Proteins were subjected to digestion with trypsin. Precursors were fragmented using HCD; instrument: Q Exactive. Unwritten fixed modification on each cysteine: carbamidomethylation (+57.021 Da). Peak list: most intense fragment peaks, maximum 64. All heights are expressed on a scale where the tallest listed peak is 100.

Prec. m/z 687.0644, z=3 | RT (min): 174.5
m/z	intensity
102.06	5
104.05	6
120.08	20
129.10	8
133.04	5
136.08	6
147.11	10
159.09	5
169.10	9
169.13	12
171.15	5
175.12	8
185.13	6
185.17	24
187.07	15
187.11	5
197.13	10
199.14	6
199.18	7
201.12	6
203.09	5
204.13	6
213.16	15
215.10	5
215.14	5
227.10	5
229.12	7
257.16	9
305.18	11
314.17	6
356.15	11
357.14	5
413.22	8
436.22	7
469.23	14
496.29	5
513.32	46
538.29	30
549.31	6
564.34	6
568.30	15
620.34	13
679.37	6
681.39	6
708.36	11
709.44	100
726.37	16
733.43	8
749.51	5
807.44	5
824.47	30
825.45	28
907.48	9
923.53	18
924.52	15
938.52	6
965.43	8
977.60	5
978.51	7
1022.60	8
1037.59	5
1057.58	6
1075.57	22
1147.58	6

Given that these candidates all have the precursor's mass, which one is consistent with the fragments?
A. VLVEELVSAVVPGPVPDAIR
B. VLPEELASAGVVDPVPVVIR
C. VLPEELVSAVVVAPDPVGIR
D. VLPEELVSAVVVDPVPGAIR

Option D. Compare the matched b and y ions: 3 for A, 4 for B, 9 for C and 12 for D.

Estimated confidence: 0.99
Peak labels: {"immonium E": 102.06, "int VS-H2O": 169.10, "int PV-CO": 169.13, "int VV-CO": 171.15, "y1": 175.12, "int AI": 185.13, "a2": 185.17, "int VS": 187.11, "int PV": 197.13, "int VV": 199.14, "b2": 213.16, "int VD": 215.10, "int PE": 227.10, "y5^2": 257.16, "int VVD": 314.17, "int PEE": 356.15, "int LPEE": 469.23, "y5-NH3": 496.29, "y5": 513.32, "b5": 568.30, "b6": 681.39, "y7": 709.44, "y8-NH3": 807.44, "y8": 824.47, "y9": 923.53, "b9": 938.52, "y10": 1022.60, "b10": 1037.59}